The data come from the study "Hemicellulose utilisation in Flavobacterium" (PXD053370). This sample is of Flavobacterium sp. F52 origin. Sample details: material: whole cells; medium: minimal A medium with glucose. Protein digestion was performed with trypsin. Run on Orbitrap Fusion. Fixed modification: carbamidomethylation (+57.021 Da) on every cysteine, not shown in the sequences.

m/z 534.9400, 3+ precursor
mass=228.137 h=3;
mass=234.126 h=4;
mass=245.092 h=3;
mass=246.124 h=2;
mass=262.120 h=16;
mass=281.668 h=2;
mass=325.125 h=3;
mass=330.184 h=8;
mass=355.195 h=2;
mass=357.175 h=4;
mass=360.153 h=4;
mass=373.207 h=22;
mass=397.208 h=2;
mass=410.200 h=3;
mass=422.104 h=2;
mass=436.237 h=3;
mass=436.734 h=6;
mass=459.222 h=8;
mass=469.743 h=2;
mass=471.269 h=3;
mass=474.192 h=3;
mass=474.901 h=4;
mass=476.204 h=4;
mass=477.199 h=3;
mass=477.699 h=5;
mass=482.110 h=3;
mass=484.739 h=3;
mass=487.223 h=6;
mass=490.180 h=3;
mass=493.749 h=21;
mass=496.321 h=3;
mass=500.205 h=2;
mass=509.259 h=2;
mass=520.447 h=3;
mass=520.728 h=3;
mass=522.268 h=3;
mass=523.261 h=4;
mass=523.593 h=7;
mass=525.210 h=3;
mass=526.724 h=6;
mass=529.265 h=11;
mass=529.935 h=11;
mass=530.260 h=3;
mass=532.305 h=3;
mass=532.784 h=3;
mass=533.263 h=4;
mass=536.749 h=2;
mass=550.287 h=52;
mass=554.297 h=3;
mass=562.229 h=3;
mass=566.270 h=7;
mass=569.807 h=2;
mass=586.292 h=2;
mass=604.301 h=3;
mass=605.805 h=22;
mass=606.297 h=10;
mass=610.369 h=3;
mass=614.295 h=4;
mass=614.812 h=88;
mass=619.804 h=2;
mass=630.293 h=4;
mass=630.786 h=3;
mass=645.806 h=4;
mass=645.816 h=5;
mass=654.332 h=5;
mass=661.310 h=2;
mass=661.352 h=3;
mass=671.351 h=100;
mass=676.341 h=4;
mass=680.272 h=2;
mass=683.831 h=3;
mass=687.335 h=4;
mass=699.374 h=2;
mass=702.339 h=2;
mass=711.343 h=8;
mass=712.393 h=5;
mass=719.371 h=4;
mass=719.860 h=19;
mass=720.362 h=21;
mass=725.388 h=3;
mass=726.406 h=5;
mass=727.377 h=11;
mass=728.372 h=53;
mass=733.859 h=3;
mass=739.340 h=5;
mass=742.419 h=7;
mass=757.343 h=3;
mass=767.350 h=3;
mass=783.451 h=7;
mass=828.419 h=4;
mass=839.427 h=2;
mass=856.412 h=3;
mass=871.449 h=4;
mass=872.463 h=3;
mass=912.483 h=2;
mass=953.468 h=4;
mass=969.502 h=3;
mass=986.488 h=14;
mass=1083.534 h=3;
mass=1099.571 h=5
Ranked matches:
1. FNIELDENRVPEK - 99%
Modified residues: none | Formula: C70H111N19O24 | Precursor mass error: -4.2 ppm | Matched intensity: 65% | Bond coverage: 9 of 12 | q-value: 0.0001 | Protein: Gliding motility-associated protein GldC (BB050_00818, A0A1G5KC73) | Location: 10-22 | Precursor neutral mass: 1601.798 Da
Interpreted peaks: 671.35 is y11²⁺; 614.81 is y10²⁺; 728.37 is y12²⁺; 550.29 is y9²⁺; 373.21 is y3; 605.81 is y10-H2O²⁺; 720.36 is b12-H2O²⁺ 13C; 493.75 is y8²⁺; 719.86 is b12-H2O²⁺; 262.12 is b2; 986.49 is y8; 529.27 is p-NH3³⁺; 606.30 is y10-NH3²⁺; 566.27 is b9²⁺; 742.42 is y6; 487.22 is b4-NH3; 1099.57 is y9; 357.18 is int. NIE; 234.13 is a2; 871.45 is y7; 719.37 is y12-H2O²⁺; 484.74 is y8-H2O²⁺; 436.24 is y7²⁺; 610.37 is y5-H2O; 245.09 is b2-NH3; 725.39 is y6-NH3; 355.20 is y3-H2O